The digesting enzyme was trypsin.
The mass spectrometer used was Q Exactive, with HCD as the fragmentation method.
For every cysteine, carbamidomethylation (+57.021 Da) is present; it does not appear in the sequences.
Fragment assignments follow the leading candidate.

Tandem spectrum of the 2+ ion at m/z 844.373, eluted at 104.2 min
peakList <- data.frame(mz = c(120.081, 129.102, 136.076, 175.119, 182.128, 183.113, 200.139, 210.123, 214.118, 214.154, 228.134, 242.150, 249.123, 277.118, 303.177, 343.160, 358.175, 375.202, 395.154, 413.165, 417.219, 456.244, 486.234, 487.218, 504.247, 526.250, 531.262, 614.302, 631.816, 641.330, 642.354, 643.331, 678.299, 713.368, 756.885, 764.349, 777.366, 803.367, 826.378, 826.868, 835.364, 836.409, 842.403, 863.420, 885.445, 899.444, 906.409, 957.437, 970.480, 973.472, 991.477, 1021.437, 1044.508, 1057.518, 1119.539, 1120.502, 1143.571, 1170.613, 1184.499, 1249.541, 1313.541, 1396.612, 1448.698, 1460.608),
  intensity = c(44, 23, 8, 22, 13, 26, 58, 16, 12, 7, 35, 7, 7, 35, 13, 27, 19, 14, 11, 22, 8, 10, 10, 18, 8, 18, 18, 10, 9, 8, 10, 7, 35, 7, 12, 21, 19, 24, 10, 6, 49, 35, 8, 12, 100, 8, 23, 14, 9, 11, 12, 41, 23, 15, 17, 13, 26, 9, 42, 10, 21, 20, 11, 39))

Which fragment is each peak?
y1 +R 175.119, y2 +Q 303.177, y3 +N 417.219, y4 +N 531.262, y5 +M(+15.99) 678.299, y6 +V 777.366, y7 +E 906.409, y8 +D 1021.437, y9 +Y 1184.499, y10 +E 1313.541, y11 +F 1460.608, b2 +QV 228.134, b3 +F 375.202, b4 +E 504.247, y5-64 614.302, y6-64 713.368, y8-64 957.437, y9-64 1120.502, y10-64 1249.541, y11-64 1396.612, b2-18 210.123, b3-17 358.175, b4-18 486.234, b4-17 487.218, a2 200.139, p-18^2 835.364, int. FE-28 249.123, int. FE 277.118, imm F 120.081, imm Y 136.076

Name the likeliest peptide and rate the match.
QVFEYDEVM(+15.99)NNQR (prob. 0.99)

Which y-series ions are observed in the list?
y1, y2, y3, y4, y5, y6, y7, y8, y9, y10 and y11.